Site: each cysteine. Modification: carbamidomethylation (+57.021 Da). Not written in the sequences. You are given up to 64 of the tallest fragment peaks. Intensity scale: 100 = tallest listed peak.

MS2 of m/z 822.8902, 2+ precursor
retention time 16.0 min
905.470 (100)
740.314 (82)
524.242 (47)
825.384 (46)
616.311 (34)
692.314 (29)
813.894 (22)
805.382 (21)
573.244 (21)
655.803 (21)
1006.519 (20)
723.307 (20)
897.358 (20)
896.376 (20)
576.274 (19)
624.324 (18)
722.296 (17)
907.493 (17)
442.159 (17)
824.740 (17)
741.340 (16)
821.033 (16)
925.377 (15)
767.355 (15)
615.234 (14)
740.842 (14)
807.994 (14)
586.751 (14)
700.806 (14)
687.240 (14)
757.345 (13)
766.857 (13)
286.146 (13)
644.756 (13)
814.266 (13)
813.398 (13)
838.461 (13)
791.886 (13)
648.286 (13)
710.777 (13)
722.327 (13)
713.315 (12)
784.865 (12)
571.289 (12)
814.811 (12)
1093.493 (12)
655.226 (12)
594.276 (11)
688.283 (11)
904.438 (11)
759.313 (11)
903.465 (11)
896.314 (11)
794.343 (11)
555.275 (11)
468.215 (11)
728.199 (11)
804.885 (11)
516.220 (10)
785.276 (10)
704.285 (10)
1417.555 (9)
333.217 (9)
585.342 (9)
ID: LEGDHSTPPSAYGSVK (uncertain, 50%)
Precursor neutral mass: 1643.766 Da
Peak assignments:
905.470: y9
740.314: b7
813.894: p-H2O++
1006.519: y10
624.324: y6
741.340: b15-H2O++ iso1
740.842: b15-H2O++
757.345: y15-H2O++
333.217: y3

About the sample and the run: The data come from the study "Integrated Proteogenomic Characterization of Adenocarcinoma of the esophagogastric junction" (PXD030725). organism=Homo sapiens. The sample: material: esophagogastric junction tissue. The peptides result from digestion with trypsin. The data come from autoflex.